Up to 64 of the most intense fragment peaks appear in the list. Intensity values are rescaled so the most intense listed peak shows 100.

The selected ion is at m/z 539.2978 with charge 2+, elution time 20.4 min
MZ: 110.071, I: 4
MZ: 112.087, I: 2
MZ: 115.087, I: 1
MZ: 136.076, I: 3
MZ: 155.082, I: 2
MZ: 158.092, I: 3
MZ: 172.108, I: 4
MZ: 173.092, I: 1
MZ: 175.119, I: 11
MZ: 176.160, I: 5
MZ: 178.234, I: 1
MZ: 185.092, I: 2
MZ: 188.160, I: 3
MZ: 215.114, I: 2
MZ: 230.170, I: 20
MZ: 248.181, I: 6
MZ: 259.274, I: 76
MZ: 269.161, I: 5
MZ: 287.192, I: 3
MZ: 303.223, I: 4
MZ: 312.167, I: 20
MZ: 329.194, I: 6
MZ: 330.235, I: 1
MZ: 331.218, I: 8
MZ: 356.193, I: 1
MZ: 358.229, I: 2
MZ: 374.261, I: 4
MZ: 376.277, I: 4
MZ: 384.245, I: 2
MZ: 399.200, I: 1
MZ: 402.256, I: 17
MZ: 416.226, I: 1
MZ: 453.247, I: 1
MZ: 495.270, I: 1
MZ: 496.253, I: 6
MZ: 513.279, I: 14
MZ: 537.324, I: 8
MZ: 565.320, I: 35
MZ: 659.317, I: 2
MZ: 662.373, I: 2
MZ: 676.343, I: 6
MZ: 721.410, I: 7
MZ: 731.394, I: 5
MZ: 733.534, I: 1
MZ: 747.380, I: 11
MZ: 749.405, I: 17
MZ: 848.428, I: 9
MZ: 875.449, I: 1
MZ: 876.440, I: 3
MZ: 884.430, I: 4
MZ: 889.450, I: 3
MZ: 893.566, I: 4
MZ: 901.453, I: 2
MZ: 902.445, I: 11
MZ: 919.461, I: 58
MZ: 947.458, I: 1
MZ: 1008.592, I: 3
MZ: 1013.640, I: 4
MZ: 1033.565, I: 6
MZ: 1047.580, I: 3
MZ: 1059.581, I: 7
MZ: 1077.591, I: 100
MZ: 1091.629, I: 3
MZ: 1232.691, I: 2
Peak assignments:
ion	m/z
y1	175.119
y3	329.194
y4	416.226
y5	513.279
y6	676.343
y7	747.380
b1	331.218
b2	402.256
b3	565.320
b4	662.373
b5	749.405
y1-NH3	158.092
y2-NH3	215.114
y3-NH3	312.167
y4-NH3	399.200
y5-H2O	495.270
y5-NH3	496.253
y6-NH3	659.317
b2-H2O	384.245
b5-H2O	731.394
a1	303.223
a2	374.261
a3	537.324
a5	721.410
parent	1077.591
imm R-NH3	112.087
imm Y	136.076
tag ion	230.170
Candidate: [+229.1629]-TAYPSPGR [0.99]
PTMs: a TMT 6/10/11-plex tag on the N-terminus
Formula: C45[13C]4H77N12[15N]O14
Theoretical neutral mass: 1076.5817 Da
Precursor error: -0.7 ppm
Matched intensity: 56%
Bond coverage: 6 of 7
Protein: Carbamoyl phosphate synthase pyrimidine-specific small chain (pyrAA, P25993)
Location: 161-168
Organism: Bacillus subtilis
Order not fixed by the main ion series: P6-G7

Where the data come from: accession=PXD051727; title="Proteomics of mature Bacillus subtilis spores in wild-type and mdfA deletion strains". The biological source of the sample is Bacillus subtilis PY79. Sample details: strain: PY79; material: mature spores; extract: high pH reversed-phase peptide fraction; fraction: 3. The enzyme used for digestion was trypsin. The mass spectrometer was Orbitrap Fusion.